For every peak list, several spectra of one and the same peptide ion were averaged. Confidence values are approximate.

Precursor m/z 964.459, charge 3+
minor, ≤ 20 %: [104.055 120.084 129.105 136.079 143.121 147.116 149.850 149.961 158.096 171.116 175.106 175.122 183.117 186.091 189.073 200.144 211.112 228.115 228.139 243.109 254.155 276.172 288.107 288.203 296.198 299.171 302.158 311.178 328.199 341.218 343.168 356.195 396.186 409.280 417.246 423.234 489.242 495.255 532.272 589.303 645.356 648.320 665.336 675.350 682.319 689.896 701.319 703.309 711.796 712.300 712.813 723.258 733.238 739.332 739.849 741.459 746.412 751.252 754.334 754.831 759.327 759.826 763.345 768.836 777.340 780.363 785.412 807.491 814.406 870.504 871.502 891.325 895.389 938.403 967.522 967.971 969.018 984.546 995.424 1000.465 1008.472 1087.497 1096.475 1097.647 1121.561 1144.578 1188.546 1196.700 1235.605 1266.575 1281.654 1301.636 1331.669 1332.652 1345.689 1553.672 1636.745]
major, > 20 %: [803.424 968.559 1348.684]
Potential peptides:
- EIIHQQM(ox)GGLRSC(cam)MGLTGCGTIDELR (60%)
- EIIHQQMGGLRSC(cam)M(ox)GLTGCGTIDELR (25%)
Protein match: Inosine-5'-monophosphate dehydrogenase (guaB, P0ADG7)
Location: 429-454
Organism: Escherichia coli
Assigned peaks (first sequence): 175.122 [y1] | 288.203 [y2] | 417.246 [y3] | 532.272 [y4] | 645.356 [y5] | 746.412 [y6] | 803.424 [y7] | 589.303 [y11(2+)] | 763.345 [y14(2+)] | 158.096 [y1-NH3] | 785.412 [y7-H2O] | 754.334 [y14-H2O(2+)] | 1348.684 [b12-H2O] | 143.121 [GL-CO internal] | 171.116 [GL internal] | 189.073 [MG internal] | 228.139 [GGL internal] | 302.158 [MGL internal] | 104.055 [immonium M] | 754.831 [y14-H2O(2+) iso1]

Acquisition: The origin of the sample is Escherichia coli. Dissociation method: HCD.